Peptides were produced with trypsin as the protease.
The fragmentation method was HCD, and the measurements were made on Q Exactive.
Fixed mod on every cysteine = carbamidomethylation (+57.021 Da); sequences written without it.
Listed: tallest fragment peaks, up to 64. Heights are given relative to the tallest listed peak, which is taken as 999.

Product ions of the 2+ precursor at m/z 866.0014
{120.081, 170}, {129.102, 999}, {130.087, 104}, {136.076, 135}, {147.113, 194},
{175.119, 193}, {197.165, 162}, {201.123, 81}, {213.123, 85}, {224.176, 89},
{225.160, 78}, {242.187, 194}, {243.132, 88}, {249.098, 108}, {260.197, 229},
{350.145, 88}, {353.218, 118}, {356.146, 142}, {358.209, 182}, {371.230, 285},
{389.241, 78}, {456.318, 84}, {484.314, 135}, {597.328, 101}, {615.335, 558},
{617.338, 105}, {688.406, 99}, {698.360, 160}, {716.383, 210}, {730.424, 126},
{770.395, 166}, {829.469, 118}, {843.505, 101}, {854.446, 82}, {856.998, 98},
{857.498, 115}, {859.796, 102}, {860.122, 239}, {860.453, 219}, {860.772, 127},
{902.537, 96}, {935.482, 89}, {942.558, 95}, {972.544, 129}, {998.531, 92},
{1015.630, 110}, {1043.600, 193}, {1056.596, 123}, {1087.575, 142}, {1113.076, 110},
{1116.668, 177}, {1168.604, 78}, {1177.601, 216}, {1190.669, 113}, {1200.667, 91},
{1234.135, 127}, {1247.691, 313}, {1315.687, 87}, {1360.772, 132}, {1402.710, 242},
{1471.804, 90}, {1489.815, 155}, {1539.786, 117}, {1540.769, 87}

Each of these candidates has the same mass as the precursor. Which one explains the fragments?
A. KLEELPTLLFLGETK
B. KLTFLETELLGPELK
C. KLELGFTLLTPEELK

KLELGFTLLTPEELK, candidate C.

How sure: 0.99
Peak labels: 147.113 (y1 +K) | 260.197 (y2 +L) | 389.241 (y3 +E) | 615.335 (y5 +PE) | 716.383 (y6 +T) | 829.469 (y7 +L) | 942.558 (y8 +L) | 1043.600 (y9 +T) | 1190.669 (y10 +F) | 1247.691 (y11 +G) | 1360.772 (y12 +L) | 1489.815 (y13 +E) | 242.187 (b2 +KL) | 371.230 (b3 +E) | 484.314 (b4 +L) | 688.406 (b6 +GF) | 902.537 (b8 +TL) | 1015.630 (b9 +L) | 1116.668 (b10 +T) | 1471.804 (b13 +PEE) | 129.102 (y1-H2O) | 130.087 (y1-NH3) | 597.328 (y5-H2O) | 224.176 (b2-H2O) | 225.160 (b2-NH3) | 353.218 (b3-H2O) | 456.318 (a4) | 856.998 (prec-H2O^2+) | 243.132 (internal LE) | 356.146 (internal PEE) | 120.081 (immonium F) | 857.498 (prec-H2O^2+ 13C)